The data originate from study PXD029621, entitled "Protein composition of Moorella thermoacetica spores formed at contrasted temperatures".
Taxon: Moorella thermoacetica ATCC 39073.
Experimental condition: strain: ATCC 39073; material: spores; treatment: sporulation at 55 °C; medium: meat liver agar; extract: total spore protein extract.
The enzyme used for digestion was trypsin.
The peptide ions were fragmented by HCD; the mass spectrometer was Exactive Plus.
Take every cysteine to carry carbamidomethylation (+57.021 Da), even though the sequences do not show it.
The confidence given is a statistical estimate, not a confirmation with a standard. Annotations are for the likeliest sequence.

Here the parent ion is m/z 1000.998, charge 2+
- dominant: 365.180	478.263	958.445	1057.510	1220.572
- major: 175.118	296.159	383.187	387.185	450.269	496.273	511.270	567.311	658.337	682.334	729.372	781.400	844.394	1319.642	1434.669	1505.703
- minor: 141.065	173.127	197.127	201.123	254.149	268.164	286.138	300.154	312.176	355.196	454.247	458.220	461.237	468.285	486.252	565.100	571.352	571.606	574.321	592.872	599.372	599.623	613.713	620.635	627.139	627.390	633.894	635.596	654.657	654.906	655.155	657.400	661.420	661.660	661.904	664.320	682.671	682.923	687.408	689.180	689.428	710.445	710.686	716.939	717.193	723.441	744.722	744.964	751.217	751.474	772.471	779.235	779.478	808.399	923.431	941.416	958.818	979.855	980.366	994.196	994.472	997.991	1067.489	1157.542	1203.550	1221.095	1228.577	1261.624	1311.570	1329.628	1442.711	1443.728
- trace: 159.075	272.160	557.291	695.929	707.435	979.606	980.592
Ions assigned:
141.065 → internal-AS-H2O
159.075 → internal-AS
173.127 → internal-SL-CO
175.118 → y1
197.127 → a2
201.123 → internal-SL
254.149 → internal-LAS-H2O
268.164 → a3
272.160 → internal-LAS
286.138 → internal-ADV
296.159 → b3
300.154 → internal-LAD
312.176 → y2
355.196 → a4
365.180 → b4-H2O
383.187 → b4
387.185 → internal-SLAD
454.247 → y4
478.263 → b5-H2O
496.273 → b5
511.270 → y5
567.311 → b6
658.337 → y6
664.320 → b7-H2O
682.334 → b7
729.372 → y7
781.400 → b8
844.394 → y8
941.416 → y9-NH3
958.445 → y9
1057.510 → y10
1203.550 → y11-NH3
1220.572 → y11
1319.642 → y12
1434.669 → y13
1505.703 → y14
Matches: {"[Gln->pyro-Glu]-QLASLADVYVNDAFGAAHR": "99%"}
Modifications: cyclisation to pyroglutamate on the N-terminus
Formula: C89H133N25O28
Calculated mass: 1999.9752 Da
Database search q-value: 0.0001
Neutral mass: 1999.981 Da
Stretches of unproven order: Q1-A3
Another precursor seems to contribute: IPSYLLSVDTDGLSVLTAYADGKFEAEK/3 at m/z 1001.51, with b4 461.237, b5 574.321, b6 687.408, y9 994.472, y10 1157.542, y11 1228.577, b12 1261.624, y12 1329.628, y13 1442.711